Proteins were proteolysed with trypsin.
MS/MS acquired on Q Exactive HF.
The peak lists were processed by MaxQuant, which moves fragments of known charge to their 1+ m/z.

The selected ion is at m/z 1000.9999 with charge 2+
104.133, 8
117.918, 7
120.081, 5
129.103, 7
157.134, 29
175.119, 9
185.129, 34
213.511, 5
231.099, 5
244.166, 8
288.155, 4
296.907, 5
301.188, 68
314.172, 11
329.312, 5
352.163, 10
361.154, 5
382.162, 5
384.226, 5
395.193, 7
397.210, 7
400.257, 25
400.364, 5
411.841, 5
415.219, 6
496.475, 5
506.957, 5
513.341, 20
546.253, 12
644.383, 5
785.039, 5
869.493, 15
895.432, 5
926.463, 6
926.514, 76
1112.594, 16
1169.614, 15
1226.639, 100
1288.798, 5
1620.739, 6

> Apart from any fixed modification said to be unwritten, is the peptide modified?
Yes (carbamidomethylation on C5).

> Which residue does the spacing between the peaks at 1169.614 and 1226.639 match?
Gap: 57.025 | Match: glycine (G) | Residue mass: 57.021

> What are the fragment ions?
244.166,y2
301.188,y3
400.257,y4
513.341,y5
644.383,y6
869.493,y8
926.514,y9
1112.594,y10
1169.614,y11
1226.639,y12
185.129,b2
314.172,b3
415.219,b4
129.103,y1-H2O
397.210,b4-H2O
157.134,a2
231.099,int ET
361.154,int C[+57.0215]SL

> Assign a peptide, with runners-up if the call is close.
ALETC[+57.0215]SLGGWGPQMLVGPK - 99%

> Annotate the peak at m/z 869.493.
The signal at m/z 869.493 corresponds to y8, namely the last 8 residues (PQMLVGPK), charge 1+.